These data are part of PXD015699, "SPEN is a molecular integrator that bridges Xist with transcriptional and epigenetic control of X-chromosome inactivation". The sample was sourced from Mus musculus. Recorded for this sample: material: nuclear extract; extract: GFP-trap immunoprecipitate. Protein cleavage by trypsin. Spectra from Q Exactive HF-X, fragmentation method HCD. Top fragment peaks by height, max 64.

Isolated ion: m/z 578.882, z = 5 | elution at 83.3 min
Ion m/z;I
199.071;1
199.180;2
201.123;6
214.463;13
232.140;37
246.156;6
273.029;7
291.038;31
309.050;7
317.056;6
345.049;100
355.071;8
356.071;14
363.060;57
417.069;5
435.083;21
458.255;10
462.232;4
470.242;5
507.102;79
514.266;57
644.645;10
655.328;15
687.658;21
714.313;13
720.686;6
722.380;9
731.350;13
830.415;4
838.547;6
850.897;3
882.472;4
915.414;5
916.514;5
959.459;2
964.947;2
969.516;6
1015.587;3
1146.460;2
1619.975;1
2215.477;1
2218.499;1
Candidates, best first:
#1 NPPGFAFVEFEDPRDAADAVRELDGR [90%]
Modifications: none; Organism: Mus musculus
Peak identities: 514.266 is y14^3, 232.140 is y2, 687.658 is y18^3, 731.350 is b7, 458.255 is y8^2, 644.645 is y17^3, 720.686 is y19^3, 470.242 is int(PPGFA), 830.415 is b8, 959.459 is b9